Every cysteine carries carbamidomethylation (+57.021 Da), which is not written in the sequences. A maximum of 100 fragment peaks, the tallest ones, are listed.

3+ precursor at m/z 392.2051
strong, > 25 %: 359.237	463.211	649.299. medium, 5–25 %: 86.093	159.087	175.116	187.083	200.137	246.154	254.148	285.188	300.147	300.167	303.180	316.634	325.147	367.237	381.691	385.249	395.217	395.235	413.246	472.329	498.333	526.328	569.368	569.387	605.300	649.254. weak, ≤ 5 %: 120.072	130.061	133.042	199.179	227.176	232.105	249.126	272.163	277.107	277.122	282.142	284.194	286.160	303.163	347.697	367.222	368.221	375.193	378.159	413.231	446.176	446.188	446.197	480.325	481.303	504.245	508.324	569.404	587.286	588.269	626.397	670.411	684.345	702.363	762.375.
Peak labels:
463.211,y3
649.299,y4
86.093,Imm-L/I
395.235,b4-H2O
413.246,b4
303.180,y2
325.147,y4++
316.634,y4-NH3++
526.328,b5
381.691,y5++
385.249,a4
175.116,y1
498.333,a5
446.176,y3-NH3
508.324,b5-H2O
272.163,a3
232.105,y3++
227.176,int(LL)
282.142,b3-H2O
762.375,y5
133.042,Imm-C(cam)
Match: EGLLLWCQR
Conf.: 90%
Mods: only the fixed ones
Elemental formula: C52H83N15O14S
Calculated monoisotopic mass: 1173.5965 Da
Error: -2.5 ppm
Cleavages seen: 5 of 8
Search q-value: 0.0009
Neutral mass: 1173.593 Da

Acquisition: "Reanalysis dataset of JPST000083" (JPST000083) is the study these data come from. Sample species: Homo sapiens. Proteins were cut into peptides with trypsin. Data were collected on TripleTOF 5600.